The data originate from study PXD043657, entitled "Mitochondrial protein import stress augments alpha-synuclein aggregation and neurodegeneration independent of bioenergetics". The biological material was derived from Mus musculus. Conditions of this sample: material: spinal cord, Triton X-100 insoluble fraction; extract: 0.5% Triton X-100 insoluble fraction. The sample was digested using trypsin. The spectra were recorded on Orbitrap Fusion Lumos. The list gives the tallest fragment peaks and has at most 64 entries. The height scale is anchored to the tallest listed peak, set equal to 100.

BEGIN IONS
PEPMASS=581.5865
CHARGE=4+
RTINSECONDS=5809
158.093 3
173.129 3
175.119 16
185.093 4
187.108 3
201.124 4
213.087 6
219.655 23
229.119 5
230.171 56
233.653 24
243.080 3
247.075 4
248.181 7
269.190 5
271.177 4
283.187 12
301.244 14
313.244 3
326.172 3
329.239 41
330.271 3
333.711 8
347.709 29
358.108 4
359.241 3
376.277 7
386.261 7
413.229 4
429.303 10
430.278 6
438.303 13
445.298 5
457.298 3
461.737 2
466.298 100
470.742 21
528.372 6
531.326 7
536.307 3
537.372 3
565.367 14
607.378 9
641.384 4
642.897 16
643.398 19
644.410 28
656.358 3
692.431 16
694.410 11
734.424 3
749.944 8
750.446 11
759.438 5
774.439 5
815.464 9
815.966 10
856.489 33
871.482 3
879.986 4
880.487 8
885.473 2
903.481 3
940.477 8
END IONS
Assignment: [+229.1629]-VHVEMDVAK[+229.1629]PDLTAALR [high, 99%]
Mods: a TMT 6/10/11-plex tag on the N-terminus and a TMT 6/10/11-plex tag on K9; Elemental formula: C97[13C]8H177N25[15N]2O29S; Calculated mass: 2322.3135 Da; Error: +1.4 ppm; Species: Mus musculus; Specificity: one end was not made by the enzyme; Stretches of unproven order: A15-L16
Marked peaks: 466.298 b2, 230.171 intact tag, 329.239 b1, 856.489 y8, 347.709 b4++, 644.410 y6, 233.653 b2++, 470.742 b6++, 643.398 internal-DVAK[+229.1629], 175.119 y1, 692.431 y11++, 642.897 y10++, 301.244 a1, 565.367 b3, 438.303 a2, 283.187 b3++, 694.410 b4, 750.446 y12++ M+1, 815.966 y13++ M+1, 429.303 internal-AK[+229.1629], 607.378 y9++, 815.464 y13++, 749.944 y12++, 940.477 b6, 880.487 y14++ M+1, 531.326 y5, 213.087 internal-PD, 430.278 y4, 528.372 internal-VAK[+229.1629], 774.439 b10-NH3++, 759.438 y7, 229.119 internal-VE, 641.384 internal-AK[+229.1629]PD, 879.986 y14++, 201.124 internal-VE-CO, 413.229 b5++, 271.177 y2-NH3, 185.093 internal-PD-CO, 247.075 internal-MD, 158.093 y1-NH3, 326.172 internal-PDL, 359.241 y3, 537.372 a3, 734.424 b9++, 461.737 b6-H2O++